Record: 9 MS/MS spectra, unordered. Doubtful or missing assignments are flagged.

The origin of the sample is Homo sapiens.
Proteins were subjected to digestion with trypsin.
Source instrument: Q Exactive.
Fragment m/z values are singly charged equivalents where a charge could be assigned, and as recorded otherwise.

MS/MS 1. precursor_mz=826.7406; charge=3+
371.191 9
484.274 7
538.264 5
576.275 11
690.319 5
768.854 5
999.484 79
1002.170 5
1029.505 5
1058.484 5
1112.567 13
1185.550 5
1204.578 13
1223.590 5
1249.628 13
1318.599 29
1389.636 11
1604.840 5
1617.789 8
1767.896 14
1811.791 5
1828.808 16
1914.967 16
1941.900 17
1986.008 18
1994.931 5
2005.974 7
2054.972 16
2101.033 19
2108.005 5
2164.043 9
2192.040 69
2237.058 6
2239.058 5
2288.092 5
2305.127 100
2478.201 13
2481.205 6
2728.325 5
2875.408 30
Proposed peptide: unassigned

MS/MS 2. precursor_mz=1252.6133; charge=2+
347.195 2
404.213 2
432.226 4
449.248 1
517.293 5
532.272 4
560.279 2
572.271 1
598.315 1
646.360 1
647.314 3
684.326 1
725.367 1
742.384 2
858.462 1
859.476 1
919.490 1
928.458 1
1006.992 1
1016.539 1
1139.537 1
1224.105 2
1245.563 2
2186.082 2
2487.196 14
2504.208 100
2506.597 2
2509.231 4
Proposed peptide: NGFIQSLK[+58.0055]DDPSQSANVLGEAQK, 35%
Interpreted peaks: 2504.208 is prec | 532.272 is y5 | 432.226 is b4 | 647.314 is b6 | 742.384 is b7-18 | 2186.082 is y20 | 560.279 is b5 | 858.462 is y8 | 1016.539 is y10 | 1006.992 is b19-17^2

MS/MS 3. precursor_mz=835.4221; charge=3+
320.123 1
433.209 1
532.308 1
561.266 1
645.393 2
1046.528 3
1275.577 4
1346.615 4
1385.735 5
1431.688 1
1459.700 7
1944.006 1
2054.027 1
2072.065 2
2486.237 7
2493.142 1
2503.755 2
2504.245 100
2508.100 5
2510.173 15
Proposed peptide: NGFIQSLK[+27.9949]DDPSQSTNVLGEAKK, 10%; NGFIQSLKDDPSQS[+27.9949]TNVLGEAKK, 5%; NGFIQSLKDDPS[+27.9949]QSTNVLGEAKK, 5%; NGFIQS[+27.9949]LKDDPSQSTNVLGEAKK, 5%
Interpreted peaks (top candidate): 645.393 is y6 | 532.308 is y5

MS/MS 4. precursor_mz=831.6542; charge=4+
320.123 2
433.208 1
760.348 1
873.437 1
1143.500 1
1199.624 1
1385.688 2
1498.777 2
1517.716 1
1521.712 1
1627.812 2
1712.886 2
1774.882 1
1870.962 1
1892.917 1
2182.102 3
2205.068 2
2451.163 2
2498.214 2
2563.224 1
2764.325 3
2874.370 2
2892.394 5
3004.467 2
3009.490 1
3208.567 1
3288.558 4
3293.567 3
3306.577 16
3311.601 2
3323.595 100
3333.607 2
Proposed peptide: NGFIQSLKDDPSQSANVLGEAQKLNDSQAPK with an aluminium ion in place of three protons (+23.958 Da); the site is not settled, 40%
Interpreted peaks: 3323.595 is prec | 2892.394 is y27 | 2764.325 is y26 | 2182.102 is y21 | 1498.777 is y14 | 2874.370 is y27-18 | 1385.688 is y13 | 1199.624 is y11

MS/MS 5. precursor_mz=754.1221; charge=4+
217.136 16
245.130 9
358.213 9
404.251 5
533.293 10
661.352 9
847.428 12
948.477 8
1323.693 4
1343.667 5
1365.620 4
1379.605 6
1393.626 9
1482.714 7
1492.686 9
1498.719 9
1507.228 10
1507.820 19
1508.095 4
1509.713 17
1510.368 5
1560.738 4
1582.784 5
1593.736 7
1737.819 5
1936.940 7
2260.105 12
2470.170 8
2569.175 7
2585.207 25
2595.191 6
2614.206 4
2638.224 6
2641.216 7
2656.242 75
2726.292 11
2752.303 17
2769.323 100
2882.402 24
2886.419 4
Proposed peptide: MLLADQGQSWKEEVVTVETWQEGSLK with a sodium ion in place of a proton (+21.982 Da) (unlocalised), 40%
Interpreted peaks: 2769.323 is y24 | 2656.242 is y23 | 2585.207 is y22 | 2882.402 is y25 | 2752.303 is y24-17 | 217.136 is a2 | 847.428 is y7 | 1507.228 is prec^2 | 533.293 is y5 | 245.130 is b2 | 358.213 is b3 | 661.352 is y6 | 948.477 is y8 | 2470.170 is y21 | 1936.940 is b17 | 2638.224 is y23-18 | 1737.819 is y15-18 | 404.251 is y4

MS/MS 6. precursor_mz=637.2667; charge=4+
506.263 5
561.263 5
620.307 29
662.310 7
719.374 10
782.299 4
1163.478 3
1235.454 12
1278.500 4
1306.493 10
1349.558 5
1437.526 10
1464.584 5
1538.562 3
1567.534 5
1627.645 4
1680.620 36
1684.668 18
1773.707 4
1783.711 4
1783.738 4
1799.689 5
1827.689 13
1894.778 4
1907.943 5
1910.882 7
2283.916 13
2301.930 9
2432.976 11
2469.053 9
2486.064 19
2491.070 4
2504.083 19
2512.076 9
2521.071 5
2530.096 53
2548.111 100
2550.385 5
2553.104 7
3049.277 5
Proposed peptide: not identified

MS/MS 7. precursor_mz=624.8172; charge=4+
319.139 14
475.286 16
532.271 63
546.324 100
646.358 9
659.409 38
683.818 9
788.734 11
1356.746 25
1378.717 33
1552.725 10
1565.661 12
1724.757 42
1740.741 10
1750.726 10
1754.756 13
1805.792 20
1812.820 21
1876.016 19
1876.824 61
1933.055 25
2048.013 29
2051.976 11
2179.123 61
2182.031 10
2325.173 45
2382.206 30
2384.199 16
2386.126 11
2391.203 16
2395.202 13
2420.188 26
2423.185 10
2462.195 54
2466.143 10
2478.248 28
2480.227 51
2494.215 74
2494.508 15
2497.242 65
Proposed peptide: NGFIQSLKDDPSQSANLLAEAKK plus a sodium ion in place of a proton (+21.982 Da), site not determined, 40%
Interpreted peaks: 546.324 is y5 | 2325.173 is y21 | 1724.757 is b16 | 659.409 is y6 | 2382.206 is y22 | 2048.013 is y19-17 | 1356.746 is y13 | 475.286 is y4 | 319.139 is b3

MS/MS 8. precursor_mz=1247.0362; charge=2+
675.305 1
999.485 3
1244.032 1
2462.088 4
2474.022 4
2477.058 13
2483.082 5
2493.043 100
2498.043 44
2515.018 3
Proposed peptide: DQQSAFYEILNM[+15.9949]PNLNEEQR, carrying a calcium ion in place of two protons (+37.947 Da) at an undetermined site, 40%
Interpreted peaks: 999.485 is y8 | 675.305 is y5

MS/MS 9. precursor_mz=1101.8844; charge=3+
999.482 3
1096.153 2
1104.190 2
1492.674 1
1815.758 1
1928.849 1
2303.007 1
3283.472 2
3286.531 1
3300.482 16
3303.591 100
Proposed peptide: ADNKFNKEQQNAFYEILHLPNLNEEQR as its M+1 isotope, 40%
Interpreted peaks: 999.482 is y8